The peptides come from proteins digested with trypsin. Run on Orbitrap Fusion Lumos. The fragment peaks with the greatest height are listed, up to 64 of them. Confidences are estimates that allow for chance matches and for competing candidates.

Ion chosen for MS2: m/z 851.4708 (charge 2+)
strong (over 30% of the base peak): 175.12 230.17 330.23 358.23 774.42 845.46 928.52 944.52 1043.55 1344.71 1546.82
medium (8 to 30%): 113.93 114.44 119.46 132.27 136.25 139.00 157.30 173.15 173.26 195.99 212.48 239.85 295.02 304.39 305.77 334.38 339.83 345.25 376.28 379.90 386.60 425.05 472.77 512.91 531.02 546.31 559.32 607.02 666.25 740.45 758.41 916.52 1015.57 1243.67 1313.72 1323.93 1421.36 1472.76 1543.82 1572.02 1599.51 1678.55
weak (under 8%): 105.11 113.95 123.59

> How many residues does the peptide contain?
14 residues in total.

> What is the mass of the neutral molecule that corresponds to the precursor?
Evaluating 2 × (m/z − 1.00728) gives 1700.927 Da.

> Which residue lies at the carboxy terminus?
Arginine, i.e. R.

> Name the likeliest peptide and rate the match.
1) (tmt)-QTSLDAVAQAVVDR, probability 0.99

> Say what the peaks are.
y1 175.12, y5 559.32, y7 758.41, y9 928.52, y10 1043.55, y12 1243.67, y13 1344.71, b1 358.23, b3 546.31, b5 774.42, b6 845.46, b7 944.52, b8 1015.57, b11 1313.72, a1 330.23, a7 916.52, cleaved tag 230.17

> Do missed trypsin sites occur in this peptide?
Missed cleavages: none.

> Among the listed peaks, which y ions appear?
y1, y5, y7, y9, y10, y12 and y13.

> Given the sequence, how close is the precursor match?
theoretical_mz=851.4703; error=+0.6 ppm.

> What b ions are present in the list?
b1, b3, b5, b6, b7, b8 and b11.